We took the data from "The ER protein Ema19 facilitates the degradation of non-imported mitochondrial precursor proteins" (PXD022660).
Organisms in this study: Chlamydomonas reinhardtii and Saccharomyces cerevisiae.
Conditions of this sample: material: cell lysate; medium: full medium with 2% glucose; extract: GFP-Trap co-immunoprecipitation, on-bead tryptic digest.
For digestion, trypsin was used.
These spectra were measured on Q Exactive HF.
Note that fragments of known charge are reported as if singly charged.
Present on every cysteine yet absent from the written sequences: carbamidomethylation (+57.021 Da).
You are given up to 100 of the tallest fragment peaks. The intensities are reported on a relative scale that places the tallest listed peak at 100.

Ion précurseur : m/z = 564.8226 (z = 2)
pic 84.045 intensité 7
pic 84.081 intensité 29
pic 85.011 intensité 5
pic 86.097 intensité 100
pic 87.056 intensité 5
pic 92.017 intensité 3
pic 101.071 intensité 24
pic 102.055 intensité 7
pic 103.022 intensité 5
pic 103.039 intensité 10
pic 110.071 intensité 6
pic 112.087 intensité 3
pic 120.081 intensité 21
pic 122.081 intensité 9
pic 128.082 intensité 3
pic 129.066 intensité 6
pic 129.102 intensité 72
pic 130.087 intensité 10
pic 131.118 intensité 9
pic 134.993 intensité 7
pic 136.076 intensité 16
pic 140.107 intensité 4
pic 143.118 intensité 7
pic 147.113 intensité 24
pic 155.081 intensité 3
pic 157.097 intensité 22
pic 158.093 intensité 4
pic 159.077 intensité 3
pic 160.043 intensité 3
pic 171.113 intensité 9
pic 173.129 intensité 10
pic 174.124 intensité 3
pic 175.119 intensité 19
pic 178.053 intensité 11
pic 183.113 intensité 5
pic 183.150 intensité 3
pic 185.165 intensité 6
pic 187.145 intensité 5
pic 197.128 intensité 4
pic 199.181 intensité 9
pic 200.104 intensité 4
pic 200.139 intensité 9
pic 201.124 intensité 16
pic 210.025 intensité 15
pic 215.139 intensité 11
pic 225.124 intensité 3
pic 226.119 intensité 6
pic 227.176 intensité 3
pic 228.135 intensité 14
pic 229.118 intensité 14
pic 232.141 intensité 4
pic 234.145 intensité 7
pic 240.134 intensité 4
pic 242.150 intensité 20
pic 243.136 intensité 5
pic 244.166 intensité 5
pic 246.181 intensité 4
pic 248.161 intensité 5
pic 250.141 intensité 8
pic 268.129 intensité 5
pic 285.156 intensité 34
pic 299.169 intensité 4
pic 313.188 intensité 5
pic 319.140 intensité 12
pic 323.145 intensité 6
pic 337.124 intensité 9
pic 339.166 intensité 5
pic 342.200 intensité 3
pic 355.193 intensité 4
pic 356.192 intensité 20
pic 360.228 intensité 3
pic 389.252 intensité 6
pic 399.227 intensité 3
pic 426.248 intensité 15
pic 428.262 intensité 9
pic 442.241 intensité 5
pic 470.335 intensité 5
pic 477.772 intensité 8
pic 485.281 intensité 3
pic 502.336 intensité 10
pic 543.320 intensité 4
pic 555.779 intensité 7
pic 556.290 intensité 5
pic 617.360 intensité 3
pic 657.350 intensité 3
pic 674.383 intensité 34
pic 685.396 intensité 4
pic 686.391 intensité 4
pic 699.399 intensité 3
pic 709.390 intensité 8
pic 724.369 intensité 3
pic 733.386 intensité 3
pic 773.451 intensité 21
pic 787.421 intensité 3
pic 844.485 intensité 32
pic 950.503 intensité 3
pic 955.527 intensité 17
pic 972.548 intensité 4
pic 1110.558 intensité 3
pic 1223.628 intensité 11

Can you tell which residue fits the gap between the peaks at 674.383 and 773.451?
The gap equals 99.068 and corresponds to valine (V), which has a residue mass of 99.068.

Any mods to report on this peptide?
Modified: yes (carbamylation on the N-terminus).

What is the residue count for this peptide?
It contains 10 residues.

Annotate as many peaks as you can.
y1+ = 147.113 | y3+ = 389.252 | y4+ = 502.336 | y5+ = 617.360 | y6+ = 674.383 | y7+ = 773.451 | y8+ = 844.485 | y9+ = 972.548 | b1+ = 157.097 | b2+ = 285.156 | b3+ = 356.192 | y1-NH3+ = 130.087 | y6-NH3+ = 657.350 | y9-NH3+ = 955.527 | y9-H2O++ = 477.772 | b2-NH3+ = 268.129 | b3-NH3+ = 339.166 | a1+ = 129.102 | int. AV-CO = 143.118 | int. AV = 171.113 | int. QA = 200.104 | int. LN-CO = 200.139 | int. DL-CO = 201.124 | int. LN = 228.135 | int. DL = 229.118 | int. QAV = 299.169 | imm(Q-NH3) = 84.045 | imm(K-NH3) = 84.081 | imm(L/I) = 86.097 | imm(N) = 87.056 | imm(Q) = 101.071

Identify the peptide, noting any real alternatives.
(carb)-LQAVGDLNKK (strong, 90%)

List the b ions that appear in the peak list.
b1, b2 and b3.

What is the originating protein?
Pyruvate carboxylase 1 (PYC1, P11154, Saccharomyces cerevisiae), residues 1052 to 1061 (shared; other genes: 1).